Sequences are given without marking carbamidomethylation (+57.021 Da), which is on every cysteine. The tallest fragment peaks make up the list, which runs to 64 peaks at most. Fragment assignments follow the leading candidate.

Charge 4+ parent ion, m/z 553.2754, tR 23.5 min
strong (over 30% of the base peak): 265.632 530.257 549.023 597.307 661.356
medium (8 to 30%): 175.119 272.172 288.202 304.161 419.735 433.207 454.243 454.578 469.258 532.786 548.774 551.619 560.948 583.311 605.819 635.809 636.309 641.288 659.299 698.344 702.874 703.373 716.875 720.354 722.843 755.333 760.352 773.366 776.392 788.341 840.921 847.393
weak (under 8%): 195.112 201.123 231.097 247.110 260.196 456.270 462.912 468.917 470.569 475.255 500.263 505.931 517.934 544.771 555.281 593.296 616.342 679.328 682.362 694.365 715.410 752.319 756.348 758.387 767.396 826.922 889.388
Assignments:
| m/z | ion |
|---|---|
| 175.119 | y1 |
| 304.161 | y2 |
| 433.207 | y3 |
| 530.257 | y4 |
| 265.632 | y4 2+ |
| 659.299 | y5 |
| 788.341 | y6 |
| 889.388 | y7 |
| 456.270 | b3 |
| 682.362 | b5 |
| 419.735 | b6 2+ |
| 532.786 | b8 2+ |
| 597.307 | b9 2+ |
| 661.356 | b10 2+ |
| 776.392 | b12 2+ |
| 517.934 | b12 3+ |
| 840.921 | b13 2+ |
| 560.948 | b13 3+ |
| 593.296 | b14 3+ |
| 636.309 | b15 3+ |
| 679.328 | b16 3+ |
| 641.288 | y5-H2O |
| 756.348 | y12-NH3 2+ |
| 702.874 | b11-H2O 2+ |
| 703.373 | b11-NH3 2+ |
| 767.396 | b12-H2O 2+ |
| 548.774 | parent-H2O 4+ |
| 549.023 | parent-NH3 4+ |
| 231.097 | internal-TE |
Leading candidate: RLWPERPEEKTEEPEER
How sure: secure
Mods: none
Chemical formula: C95H148N28O33
Error: -1.7 ppm
Cleavages seen: 12 of 16
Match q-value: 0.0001
Species: Mus musculus
Neutral mass: 2209.072 Da
Order not shown by the fragments: R1-W3, P4-E5, P7-E8

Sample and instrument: The analysed material came from Mus musculus. Streptavidin bead pull-down of biotinylated proteins from TurboID-MFN2 expressing cells; LC-MS/MS on Q Exactive. Experimental condition: strain: B16F10; material: cells; genotype: stable expression of TurboID-MFN2; extract: streptavidin pull-down of biotinylated proteins. Cleaved with trypsin. Instrument used: Q Exactive. Fragmentation used: HCD.